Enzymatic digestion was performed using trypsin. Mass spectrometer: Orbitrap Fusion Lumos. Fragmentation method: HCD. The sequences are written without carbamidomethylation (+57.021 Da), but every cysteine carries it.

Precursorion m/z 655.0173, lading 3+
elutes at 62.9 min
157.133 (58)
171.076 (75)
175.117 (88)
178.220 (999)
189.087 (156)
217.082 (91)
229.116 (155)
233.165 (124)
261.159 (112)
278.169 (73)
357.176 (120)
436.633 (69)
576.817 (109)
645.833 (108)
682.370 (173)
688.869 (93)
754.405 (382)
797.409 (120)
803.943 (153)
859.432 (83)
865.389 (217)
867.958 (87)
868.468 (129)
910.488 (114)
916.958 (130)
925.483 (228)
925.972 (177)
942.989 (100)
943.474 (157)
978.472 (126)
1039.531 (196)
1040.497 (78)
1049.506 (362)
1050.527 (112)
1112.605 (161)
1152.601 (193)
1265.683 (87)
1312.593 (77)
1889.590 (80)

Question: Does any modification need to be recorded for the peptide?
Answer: Yes. The peptide carries the following: a diglycine remnant of ubiquitin on K14.

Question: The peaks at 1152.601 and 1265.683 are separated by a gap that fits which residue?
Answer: Delta = 113.082; match: leucine or isoleucine (L/I) (residue mass 113.084).

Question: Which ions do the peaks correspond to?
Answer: [(175.117, "y1"), (682.370, "y4"), (797.409, "y5"), (910.488, "y6"), (1039.531, "y7"), (1152.601, "y8"), (576.817, "y8++"), (1265.683, "y9"), (754.405, "y11++"), (803.943, "y12++"), (867.958, "y13++"), (925.483, "y14++"), (229.116, "b2"), (357.176, "b3"), (688.869, "y10-NH3++"), (916.958, "y14-NH3++")]

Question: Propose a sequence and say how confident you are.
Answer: IDQVNQLLELDHQK[GG]R (confidence 0.99)

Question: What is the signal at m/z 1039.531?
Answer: That peak, m/z 1039.531, is y7: the last 7 residues (ELDHQKR), charge 1+.

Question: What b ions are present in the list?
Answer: b2 and b3.

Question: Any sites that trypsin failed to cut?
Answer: None.

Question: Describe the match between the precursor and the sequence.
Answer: m/z (calc) = 655.0167; error = +0.9 ppm.